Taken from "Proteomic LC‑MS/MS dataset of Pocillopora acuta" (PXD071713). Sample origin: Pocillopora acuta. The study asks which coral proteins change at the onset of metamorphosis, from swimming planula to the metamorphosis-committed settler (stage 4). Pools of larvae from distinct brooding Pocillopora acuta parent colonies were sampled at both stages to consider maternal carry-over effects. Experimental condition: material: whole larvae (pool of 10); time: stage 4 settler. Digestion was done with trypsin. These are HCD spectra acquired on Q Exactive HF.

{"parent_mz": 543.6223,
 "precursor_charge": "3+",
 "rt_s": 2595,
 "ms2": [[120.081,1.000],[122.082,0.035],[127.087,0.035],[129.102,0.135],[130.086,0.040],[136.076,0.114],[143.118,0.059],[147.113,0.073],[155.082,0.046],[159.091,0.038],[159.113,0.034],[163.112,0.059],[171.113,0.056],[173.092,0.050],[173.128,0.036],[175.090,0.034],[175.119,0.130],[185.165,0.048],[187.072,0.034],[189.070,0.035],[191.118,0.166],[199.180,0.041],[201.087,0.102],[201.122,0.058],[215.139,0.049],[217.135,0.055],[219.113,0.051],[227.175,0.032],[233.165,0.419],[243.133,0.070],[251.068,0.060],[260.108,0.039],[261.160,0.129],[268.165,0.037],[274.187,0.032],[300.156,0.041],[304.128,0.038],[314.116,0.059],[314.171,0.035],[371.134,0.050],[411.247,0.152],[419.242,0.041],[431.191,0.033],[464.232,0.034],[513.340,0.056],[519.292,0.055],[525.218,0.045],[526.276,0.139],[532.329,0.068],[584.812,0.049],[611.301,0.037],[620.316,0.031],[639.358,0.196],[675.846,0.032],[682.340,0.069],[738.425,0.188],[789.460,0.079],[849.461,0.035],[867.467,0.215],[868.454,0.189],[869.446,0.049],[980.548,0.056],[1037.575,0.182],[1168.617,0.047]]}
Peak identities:
120.08,imm F
143.12,GL-CO internal
171.11,GL internal
173.09,EA-CO internal
175.12,y1
189.07,MG internal
201.09,EA internal
215.14,LE-CO internal
233.17,a2
243.13,LE internal
260.11,AMG internal
261.16,b2
274.19,y2
300.16,GLE internal
314.17,LEA internal
411.25,y3
519.29,y9++
526.28,y4
584.81,y10++
639.36,y5
675.85,y12-H2O++
738.43,y6
849.46,y7-H2O
867.47,y7
980.55,y8
1037.58,y9
1168.62,y10
Plausible peptides: {"FLEAMGLEVLDHVR": "secure"}
PTMs: none; Elemental formula: C73H117N19O21S; Monoisotopic mass: 1627.8392 Da; Bonds covered: 11 of 13; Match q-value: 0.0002; Order not fixed by the main ion series: F1-L2, E3-A4